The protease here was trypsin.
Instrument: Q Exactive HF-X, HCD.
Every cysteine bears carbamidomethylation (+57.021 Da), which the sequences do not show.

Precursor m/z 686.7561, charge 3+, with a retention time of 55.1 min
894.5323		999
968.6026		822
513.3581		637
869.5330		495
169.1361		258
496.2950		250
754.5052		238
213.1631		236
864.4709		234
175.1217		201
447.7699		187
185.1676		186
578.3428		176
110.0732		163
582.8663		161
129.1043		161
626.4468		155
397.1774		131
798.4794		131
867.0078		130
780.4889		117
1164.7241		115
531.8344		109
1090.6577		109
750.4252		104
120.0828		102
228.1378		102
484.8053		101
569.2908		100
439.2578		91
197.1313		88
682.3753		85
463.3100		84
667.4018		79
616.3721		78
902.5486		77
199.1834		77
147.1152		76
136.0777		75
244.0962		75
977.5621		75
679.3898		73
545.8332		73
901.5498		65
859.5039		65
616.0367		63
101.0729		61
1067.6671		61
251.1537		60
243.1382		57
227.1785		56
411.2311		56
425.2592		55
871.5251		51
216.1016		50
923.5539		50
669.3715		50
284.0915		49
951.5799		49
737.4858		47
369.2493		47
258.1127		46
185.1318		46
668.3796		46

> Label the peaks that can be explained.
y1+ +R (175.12), y4+ +PIK (513.36), y5+ +L (626.45), y6+ +Q (754.51), y7+ +D (869.53), y8+ +V (968.60), y8++ (484.81), y9+ +V (1067.67), y10+ +P (1164.72), y10++ (582.87), y14++ (798.48), y15++ +H (867.01), y15+++ (578.34), y16++ +I (923.55), y16+++ (616.04), b2+ +LV (213.16), b4+ +IH (463.31), b6+ +GF (667.40), b7+ +L (780.49), b8+ +N (894.53), b8++ (447.77), b9++ +P (496.30), b10+ +V (1090.66), b10++ (545.83), y8-NH3+ (951.58), b8-NH3++ (439.26), a2+ (185.17), PV-CO internal (169.14), PV internal (197.13), DQ-CO internal (216.10), LN internal (228.14), DQ internal (244.10), IH internal (251.15), PVVD internal (411.23), imm. Q (101.07), imm. H (110.07), imm. F (120.08), y16+++ 13C (616.37)

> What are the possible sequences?
1. LVIHGFLNPVVDQLPIKR: almost certain, 99%